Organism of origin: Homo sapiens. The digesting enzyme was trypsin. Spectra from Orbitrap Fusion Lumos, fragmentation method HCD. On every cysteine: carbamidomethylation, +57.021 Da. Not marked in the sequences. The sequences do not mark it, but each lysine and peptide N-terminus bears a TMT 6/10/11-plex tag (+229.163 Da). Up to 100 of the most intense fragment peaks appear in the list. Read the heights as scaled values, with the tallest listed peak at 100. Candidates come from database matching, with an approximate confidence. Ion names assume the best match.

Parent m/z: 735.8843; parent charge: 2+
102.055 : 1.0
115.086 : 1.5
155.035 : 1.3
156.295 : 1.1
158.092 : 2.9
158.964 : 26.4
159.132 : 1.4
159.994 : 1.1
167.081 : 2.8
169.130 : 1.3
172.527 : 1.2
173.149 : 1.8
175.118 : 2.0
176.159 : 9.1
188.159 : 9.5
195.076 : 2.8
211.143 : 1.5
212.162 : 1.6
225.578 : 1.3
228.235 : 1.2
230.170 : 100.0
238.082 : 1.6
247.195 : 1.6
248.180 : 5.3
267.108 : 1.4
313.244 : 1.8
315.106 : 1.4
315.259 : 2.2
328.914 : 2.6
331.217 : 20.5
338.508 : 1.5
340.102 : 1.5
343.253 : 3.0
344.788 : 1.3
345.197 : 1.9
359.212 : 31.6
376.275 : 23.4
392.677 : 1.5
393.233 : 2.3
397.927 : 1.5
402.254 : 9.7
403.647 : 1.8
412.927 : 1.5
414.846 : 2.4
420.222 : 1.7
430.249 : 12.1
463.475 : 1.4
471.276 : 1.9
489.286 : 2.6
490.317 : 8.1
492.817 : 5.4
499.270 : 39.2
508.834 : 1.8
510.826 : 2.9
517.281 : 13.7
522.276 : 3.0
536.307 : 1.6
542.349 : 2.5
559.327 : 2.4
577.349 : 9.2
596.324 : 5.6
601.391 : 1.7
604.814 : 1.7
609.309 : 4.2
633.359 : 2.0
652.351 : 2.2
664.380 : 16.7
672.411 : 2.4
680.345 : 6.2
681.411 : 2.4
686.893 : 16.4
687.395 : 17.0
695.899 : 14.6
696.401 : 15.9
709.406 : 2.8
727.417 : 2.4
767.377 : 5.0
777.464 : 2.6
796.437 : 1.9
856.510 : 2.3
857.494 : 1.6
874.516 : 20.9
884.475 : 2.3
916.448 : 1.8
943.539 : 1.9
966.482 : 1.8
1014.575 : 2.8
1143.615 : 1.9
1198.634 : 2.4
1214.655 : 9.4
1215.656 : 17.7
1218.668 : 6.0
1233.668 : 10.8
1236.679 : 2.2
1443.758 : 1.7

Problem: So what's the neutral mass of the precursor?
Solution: 1469.754 Da. Working: subtract the proton mass 1.00728 from the m/z, then multiply by 2.

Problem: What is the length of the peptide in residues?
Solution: It contains 9 residues.

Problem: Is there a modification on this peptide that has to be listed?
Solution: Yes. Modification(s): phosphorylation on S3.

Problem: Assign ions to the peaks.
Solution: 376.275 y1; 490.317 y2; 577.349 y3; 664.380 y4; 777.464 y5; 874.516 y6; 359.212 b1; 430.249 b2; 856.510 y6-H2O; 857.494 y6-NH3; 943.539 y7-H3PO4; 1014.575 y8-H3PO4; 499.270 b3-H3PO4; 596.324 b4-H3PO4; 709.406 b5-H3PO4; 796.437 b6-H3PO4; 331.217 a1; 402.254 a2; 686.893 precursor-H3PO4(2+); 102.055 immonium E; 230.170 intact tag; 687.395 precursor-H3PO4(2+)+i

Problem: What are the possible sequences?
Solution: EAS[+79.9663]PLSSNK (almost certain)

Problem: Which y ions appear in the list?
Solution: y1, y2, y3, y4, y5 and y6.

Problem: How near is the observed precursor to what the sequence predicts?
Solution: The expected m/z is 735.8839, making the error +0.5 ppm.